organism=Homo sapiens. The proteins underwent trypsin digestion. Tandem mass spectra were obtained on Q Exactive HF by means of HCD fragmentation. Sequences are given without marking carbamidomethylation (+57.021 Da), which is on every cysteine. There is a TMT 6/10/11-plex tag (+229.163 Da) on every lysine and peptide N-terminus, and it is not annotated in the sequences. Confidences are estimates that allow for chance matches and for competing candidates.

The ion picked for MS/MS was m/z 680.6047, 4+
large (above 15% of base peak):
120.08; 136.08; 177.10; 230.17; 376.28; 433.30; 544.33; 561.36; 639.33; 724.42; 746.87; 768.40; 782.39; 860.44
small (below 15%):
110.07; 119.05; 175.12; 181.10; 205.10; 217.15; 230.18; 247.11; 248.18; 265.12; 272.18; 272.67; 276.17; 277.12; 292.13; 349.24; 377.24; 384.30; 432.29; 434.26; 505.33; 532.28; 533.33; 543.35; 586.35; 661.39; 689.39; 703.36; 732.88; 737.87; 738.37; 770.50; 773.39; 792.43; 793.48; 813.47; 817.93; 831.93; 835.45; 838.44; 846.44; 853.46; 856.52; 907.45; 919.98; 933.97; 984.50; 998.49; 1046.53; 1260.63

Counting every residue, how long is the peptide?
20 residues in total.

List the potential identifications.
FGVQMDRVDQSAVGFEYQGK
How sure: firm

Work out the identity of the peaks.
- y2, 433.30
- immonium Y, 136.08
- immonium F, 120.08
- cleaved tag, 230.17
- b9^2, 639.33
- b12^2, 782.39
- b14^2, 860.44
- y3, 561.36
- b11^2, 746.87
- y1, 376.28
- y3-NH3, 544.33
- y4, 724.42
- internal-GF-CO, 177.10
- b13^2, 831.93
- b11-H2O^2 M+1, 738.37
- b11-H2O^2, 737.87
- b6, 907.45
- b10^2, 703.36
- b3, 533.33
- internal-GF, 205.10
- b4, 661.39
- b2, 434.26
- b15^2, 933.97
- b1, 377.24
- b7^2, 532.28
- b12-H2O^2, 773.39
- internal-YQ, 292.13
- b16^2, 998.49
- internal-FE, 277.12
- a1, 349.24
- a3, 505.33
- y5, 853.46
- y3-NH3^2, 272.67
- y3-H2O, 543.35
- b5, 792.43
- b9-NH3, 1260.63
- y5-H2O, 835.45
- b7-NH3, 1046.53
- y2^2, 217.15

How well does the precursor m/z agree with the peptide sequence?
From the calculated m/z, 680.6033, an error of +2.0 ppm follows.

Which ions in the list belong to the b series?
b1, b2, b3, b4, b5, b6, b7, b9, b10, b11, b12, b13, b14, b15 and b16.

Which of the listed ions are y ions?
y1, y2, y3, y4 and y5.

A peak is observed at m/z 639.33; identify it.
The annotation at m/z 639.33 is b9^2, which stands for the first 9 residues (FGVQMDRVD), charge 2+.